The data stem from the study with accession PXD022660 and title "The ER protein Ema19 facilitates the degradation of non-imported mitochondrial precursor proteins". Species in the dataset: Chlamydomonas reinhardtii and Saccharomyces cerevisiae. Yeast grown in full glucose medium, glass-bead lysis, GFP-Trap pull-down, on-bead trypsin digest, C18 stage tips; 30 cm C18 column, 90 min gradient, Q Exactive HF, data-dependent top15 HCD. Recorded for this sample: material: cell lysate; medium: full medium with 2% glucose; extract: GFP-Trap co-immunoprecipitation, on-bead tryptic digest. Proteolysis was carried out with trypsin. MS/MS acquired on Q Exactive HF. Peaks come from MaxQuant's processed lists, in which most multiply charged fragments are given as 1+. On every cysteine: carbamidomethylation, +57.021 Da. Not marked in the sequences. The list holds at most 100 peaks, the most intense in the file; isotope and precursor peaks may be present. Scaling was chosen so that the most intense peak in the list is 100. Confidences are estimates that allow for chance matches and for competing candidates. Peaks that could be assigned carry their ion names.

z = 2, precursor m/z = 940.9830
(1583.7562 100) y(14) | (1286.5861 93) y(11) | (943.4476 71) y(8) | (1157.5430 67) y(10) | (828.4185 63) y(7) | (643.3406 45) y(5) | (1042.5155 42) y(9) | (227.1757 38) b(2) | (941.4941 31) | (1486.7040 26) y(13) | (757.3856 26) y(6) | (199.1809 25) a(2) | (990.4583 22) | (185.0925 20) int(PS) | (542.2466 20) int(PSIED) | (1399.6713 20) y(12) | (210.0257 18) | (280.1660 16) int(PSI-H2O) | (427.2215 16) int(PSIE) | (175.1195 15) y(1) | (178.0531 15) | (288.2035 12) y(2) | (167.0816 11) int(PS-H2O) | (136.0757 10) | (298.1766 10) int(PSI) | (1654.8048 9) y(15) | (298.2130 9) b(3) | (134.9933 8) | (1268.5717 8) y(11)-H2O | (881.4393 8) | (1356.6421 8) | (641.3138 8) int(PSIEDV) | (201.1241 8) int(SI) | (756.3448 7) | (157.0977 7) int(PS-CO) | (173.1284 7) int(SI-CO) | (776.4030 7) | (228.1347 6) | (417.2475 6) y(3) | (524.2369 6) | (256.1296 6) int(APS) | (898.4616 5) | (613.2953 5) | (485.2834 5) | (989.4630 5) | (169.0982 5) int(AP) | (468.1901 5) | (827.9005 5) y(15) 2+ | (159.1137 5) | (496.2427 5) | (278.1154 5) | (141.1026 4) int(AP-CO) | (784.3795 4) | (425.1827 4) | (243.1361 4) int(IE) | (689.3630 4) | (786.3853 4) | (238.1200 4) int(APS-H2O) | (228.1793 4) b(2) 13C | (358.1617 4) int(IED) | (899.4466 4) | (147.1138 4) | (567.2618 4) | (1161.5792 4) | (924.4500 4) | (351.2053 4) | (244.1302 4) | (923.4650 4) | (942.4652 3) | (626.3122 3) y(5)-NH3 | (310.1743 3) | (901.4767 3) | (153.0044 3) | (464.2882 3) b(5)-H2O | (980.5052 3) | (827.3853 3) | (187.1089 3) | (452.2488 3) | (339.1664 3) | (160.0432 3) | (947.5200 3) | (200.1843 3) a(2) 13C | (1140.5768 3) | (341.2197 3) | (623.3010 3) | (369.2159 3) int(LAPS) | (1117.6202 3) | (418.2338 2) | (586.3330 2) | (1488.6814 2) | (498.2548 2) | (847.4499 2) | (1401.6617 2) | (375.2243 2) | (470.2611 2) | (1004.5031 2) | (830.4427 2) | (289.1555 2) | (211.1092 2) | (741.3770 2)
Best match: LLAPSIEDVDANPEELR
Reliability: firm, 99%
Share of listed intensity explained: 73%
Protein match: Protein AIR1 (AIR1, P40507)
Position in protein: 33-49
Observed mass: 1879.951 Da
Order not shown by the fragments: P13-E14